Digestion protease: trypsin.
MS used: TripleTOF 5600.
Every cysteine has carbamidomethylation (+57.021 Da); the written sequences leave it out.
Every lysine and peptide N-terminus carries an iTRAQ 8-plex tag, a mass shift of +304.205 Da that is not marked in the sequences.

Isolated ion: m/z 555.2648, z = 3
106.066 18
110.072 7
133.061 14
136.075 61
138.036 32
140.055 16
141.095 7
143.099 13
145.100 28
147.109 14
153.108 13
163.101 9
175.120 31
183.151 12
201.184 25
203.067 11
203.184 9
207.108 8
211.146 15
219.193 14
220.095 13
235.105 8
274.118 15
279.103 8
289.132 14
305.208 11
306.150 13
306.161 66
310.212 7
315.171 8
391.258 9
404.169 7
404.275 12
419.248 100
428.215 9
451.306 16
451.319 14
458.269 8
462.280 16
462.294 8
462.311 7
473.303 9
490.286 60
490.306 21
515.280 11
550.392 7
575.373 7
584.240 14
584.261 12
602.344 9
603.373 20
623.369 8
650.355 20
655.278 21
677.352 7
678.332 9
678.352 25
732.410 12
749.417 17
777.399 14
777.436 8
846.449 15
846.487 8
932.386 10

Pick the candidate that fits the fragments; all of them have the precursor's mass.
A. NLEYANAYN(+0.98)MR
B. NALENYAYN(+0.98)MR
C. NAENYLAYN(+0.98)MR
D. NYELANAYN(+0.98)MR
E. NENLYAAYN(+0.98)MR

(B)

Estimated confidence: 99%
What each peak is:
* 419.25 = b1
* 306.16 = y2
* 136.08 = Imm-Y
* 490.29 = b2
* 175.12 = y1
* 655.28 = y5
* 603.37 = b3
* 846.45 = b5
* 584.24 = y4
* 289.13 = y2-17
* 732.41 = b4
* 305.21 = whole tag
* 932.39 = y7
* 391.26 = a1
* 428.22 = int. ALEN
* 462.29 = a2
* 235.11 = int. YA
* 207.11 = int. YA-28
* 575.37 = a3